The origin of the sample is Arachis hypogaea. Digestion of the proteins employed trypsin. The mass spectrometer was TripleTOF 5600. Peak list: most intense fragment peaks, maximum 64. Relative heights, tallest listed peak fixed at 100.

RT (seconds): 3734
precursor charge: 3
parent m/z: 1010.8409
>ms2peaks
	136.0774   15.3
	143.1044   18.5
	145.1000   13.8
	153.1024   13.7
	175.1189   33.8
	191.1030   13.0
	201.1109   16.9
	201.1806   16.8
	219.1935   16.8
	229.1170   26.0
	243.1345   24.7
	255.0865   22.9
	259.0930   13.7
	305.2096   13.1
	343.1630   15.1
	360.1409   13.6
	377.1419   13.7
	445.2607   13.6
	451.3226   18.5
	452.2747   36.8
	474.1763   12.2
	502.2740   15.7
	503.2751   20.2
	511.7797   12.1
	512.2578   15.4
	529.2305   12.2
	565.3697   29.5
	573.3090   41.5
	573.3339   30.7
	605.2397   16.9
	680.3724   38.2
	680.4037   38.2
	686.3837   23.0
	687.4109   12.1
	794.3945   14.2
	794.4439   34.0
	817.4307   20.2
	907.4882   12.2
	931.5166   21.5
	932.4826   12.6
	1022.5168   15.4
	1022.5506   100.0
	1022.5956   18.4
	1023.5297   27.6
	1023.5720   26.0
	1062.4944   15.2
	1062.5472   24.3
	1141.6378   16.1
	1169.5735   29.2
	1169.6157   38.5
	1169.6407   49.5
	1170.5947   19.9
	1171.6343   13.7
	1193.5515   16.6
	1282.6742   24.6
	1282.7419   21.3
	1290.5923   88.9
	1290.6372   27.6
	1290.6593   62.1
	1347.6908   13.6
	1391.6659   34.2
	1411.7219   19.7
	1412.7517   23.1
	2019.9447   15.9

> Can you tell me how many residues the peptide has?
The peptide has 25 residues.

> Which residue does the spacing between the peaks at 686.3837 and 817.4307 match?
Spacing 131.0470 -> methionine (M), residue mass 131.0405.

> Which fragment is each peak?
1022.55 b6
1290.59 y13
573.31 y7
1169.62 b7
680.40 b3
452.27 b1
1391.67 y14
794.44 b4
175.12 y1
565.37 b2
1282.67 b8
686.38 y8
817.43 y9
1411.72 b9
1193.55 y12
502.27 y6
1062.49 y20(2+)
343.16 internal LDN
360.14 internal PMM
305.21 cleaved tag

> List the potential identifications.
[+304.2054]-FLDNLDFLEVETPMMNMIAGGAAAR
Estimated probability: 99%
Other candidates: nothing close